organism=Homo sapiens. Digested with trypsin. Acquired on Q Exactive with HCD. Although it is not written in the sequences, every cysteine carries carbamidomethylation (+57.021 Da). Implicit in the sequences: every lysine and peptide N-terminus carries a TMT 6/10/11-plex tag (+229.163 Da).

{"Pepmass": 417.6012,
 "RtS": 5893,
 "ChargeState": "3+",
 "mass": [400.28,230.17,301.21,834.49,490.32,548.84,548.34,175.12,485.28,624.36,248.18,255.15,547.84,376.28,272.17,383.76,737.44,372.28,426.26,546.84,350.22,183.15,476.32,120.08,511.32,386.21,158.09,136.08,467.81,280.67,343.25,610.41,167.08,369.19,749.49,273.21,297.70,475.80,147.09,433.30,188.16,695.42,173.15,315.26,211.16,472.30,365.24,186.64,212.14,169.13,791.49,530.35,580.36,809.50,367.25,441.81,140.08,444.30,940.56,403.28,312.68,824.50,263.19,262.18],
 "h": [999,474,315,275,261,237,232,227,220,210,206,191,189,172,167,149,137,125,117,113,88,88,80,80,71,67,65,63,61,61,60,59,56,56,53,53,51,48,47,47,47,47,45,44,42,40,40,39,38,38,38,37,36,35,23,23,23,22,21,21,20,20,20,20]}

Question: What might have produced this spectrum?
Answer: AVPIRVNPR
Estimated probability: 0.99

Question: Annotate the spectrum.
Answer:
y(1): 175.12
y(2): 272.17
y(3): 386.21
y(4): 485.28
y(7)^2+: 426.26
y(8)^2+: 475.80
b(1): 301.21
b(2): 400.28
b(4): 610.41
b(5)^2+: 383.76
b(6)^2+: 433.30
b(7)^2+: 490.32
y(1)-17: 158.09
y(2)-17: 255.15
y(3)-17: 369.19
y(5)-17: 624.36
y(5)-17^2+: 312.68
y(6)-17: 737.44
y(7)-17: 834.49
b(5)-17: 749.49
a(1): 273.21
a(2): 372.28
internal-PIR: 367.25
internal-PIRVN: 580.36
whole tag: 230.17

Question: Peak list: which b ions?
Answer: b1, b2, b4, b5, b6 and b7.

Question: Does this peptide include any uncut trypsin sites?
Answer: 1 in total, after R5.

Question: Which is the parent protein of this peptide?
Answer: DNA replication licensing factor MCM4 (MCM4, P33991), residues 396 to 404.